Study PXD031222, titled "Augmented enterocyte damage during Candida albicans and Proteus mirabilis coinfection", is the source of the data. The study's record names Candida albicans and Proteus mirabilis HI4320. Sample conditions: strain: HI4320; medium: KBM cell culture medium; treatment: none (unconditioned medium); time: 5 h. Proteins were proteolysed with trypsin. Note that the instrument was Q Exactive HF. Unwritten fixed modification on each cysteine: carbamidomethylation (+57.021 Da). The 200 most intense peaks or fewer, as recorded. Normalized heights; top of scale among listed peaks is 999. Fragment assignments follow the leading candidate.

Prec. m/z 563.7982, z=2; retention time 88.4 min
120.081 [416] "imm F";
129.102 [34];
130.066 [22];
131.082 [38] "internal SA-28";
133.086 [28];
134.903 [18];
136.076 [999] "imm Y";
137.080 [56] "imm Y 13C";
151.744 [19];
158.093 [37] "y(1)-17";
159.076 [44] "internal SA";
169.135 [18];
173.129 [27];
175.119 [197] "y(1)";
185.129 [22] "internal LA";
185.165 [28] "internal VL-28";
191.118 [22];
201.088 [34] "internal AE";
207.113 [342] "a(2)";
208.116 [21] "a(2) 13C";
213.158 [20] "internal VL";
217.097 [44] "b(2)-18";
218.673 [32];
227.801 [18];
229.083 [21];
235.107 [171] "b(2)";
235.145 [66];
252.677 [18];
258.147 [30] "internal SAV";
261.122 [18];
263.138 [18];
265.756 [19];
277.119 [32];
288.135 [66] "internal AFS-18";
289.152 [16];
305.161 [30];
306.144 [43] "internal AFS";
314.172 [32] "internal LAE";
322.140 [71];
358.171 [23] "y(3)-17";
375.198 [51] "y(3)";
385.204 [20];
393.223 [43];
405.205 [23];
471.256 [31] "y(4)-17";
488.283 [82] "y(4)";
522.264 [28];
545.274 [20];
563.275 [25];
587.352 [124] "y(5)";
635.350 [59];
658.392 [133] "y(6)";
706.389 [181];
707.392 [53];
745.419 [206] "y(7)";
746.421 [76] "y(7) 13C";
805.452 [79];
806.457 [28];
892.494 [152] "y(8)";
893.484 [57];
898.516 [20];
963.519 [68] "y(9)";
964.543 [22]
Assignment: YAFSAVLAER
P(correct): 0.99
Calculated monoisotopic mass: 1125.5819 Da
Error: -0.0 ppm
Share of listed intensity explained: 75%
Cleavages seen: 8 of 9
Protein's organism: Proteus mirabilis
Observed mass: 1125.582 Da